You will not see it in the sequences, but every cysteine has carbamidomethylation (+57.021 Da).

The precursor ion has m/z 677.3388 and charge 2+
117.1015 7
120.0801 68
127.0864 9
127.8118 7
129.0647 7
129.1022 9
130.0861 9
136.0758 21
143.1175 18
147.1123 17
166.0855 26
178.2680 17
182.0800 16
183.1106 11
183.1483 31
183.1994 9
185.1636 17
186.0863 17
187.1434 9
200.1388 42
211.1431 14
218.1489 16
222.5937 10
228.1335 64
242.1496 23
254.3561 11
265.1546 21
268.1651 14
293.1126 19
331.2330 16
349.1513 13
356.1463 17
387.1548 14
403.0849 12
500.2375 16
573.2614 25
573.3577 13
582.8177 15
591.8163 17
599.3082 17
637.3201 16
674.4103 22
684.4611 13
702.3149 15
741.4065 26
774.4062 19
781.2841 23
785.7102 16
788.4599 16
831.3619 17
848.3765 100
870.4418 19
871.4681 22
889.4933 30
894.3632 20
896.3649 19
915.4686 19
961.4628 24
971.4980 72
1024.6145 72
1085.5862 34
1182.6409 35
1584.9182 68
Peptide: QGYIGAEELQVF
P(correct): 0.99
Mods: none
Chemical formula: C62H92N14O20
Calculated mass: 1352.6612 Da
Precursor mass error: +1.3 ppm
Explained intensity: 27%
Cleavages seen: 6 of 11
Ion assignments: immonium F = 120.08; immonium Y = 136.08; y1 = 166.09; b2 = 186.09; internal IGA = 242.15; y2 = 265.15; b3 = 349.15; internal EELQ = 500.24; b6-NH3 = 573.26; b7-NH3 = 702.31; b8-NH3 = 831.36; b8 = 848.38; b9 = 961.46

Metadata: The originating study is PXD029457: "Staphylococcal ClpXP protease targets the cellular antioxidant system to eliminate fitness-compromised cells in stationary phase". Material from Staphylococcus aureus was analysed. Peptides were generated by digestion with trypsin. The spectra were recorded on Orbitrap Fusion Lumos.